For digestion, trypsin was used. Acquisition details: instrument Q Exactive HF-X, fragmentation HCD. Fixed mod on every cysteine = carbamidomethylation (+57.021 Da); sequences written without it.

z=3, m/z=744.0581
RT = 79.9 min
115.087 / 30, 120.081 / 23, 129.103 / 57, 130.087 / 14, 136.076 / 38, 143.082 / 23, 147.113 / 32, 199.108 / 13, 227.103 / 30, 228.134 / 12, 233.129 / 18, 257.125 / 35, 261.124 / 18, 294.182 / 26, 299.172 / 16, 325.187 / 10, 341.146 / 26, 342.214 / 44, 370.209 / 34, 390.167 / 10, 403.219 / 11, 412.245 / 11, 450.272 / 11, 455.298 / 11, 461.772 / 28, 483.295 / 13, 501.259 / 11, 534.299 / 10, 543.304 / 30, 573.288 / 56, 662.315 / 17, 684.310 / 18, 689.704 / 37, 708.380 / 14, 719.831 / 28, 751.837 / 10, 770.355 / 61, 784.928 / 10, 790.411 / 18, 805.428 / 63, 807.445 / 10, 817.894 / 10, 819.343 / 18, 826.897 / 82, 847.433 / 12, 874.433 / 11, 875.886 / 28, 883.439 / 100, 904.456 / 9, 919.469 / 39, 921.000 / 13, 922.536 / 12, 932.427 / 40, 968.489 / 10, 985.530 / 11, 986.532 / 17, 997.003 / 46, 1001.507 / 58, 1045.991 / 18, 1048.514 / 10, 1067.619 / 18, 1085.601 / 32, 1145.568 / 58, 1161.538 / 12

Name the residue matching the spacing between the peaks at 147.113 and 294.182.
A gap of 147.069 fits phenylalanine (F), residue mass 147.068.

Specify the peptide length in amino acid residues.
20 residues.

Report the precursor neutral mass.
A neutral mass of 2229.152 Da follows from (m/z − 1.00728) × 3.

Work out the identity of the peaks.
y1 (147.11), y2 (294.18), y6 (708.38), y7 (805.43), y7++ (403.22), y8 (919.47), y9 (1048.51), y10 (1145.57), y10++ (573.29), y14++ (784.93), y17++ (921.00), y18++ (985.53), y19+++ (689.70), b2 (261.12), b3 (390.17), b6 (662.32), b9 (986.53), b10 (1085.60), b10++ (543.30), y1-H2O (129.10), y1-NH3 (130.09), b10-H2O++ (534.30), a2 (233.13), PEN internal (341.15), GSKP internal (370.21), imm F (120.08), imm Y (136.08)

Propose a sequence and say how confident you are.
YPEGSKPVKVPENPPSMVFK
Reliability: 99%